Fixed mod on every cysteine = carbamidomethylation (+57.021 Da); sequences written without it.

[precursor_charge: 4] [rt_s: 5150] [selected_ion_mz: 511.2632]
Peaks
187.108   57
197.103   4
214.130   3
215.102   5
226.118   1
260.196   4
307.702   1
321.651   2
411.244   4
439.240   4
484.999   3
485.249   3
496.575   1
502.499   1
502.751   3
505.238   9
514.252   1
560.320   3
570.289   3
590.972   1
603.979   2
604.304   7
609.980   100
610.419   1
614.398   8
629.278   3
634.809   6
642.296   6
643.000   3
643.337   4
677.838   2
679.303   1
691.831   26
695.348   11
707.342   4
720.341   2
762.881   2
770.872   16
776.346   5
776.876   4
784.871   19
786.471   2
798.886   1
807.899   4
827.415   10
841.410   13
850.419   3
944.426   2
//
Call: DVGRPQPGREN(deam)FQNWLK
Match confidence: 0.85
Competing matches: DVGRPQPGRENFQ(deam)NWLK (0.05)
These differ only in where the modification sits.
Chemical formula: C90H136N28O27
Monoisotopic mass: 2041.0130 Da
Intensity explained: 56%
Backbone bonds with an ion: 10 of 16
Taxon: Homo sapiens
What each peak is for the leading candidate: a2 at 187.108; int(GR) at 214.130; b2 at 215.102; int(PQ) at 226.118; y2 at 260.196; int(GRPQ) at 439.240; y4 at 560.320; y14^3+ at 590.972; b11^2+ at 604.304; y15^3+ at 609.980; y16^3+ at 643.000; y16^3+ M+1 at 643.337; b12^2+ at 677.838; y11^2+ at 695.348; b14^2+ at 798.886; y13^2+ at 807.899

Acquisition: Sample from Homo sapiens. Conditions of this sample: run type: fraction series; material: cell lysate tryptic digest; method: 2D SCX-RP UHPLC-MS/MS, long gradients; fraction: SCX 100 mM salt step. For digestion, trypsin was used. MS/MS fragmentation: HCD.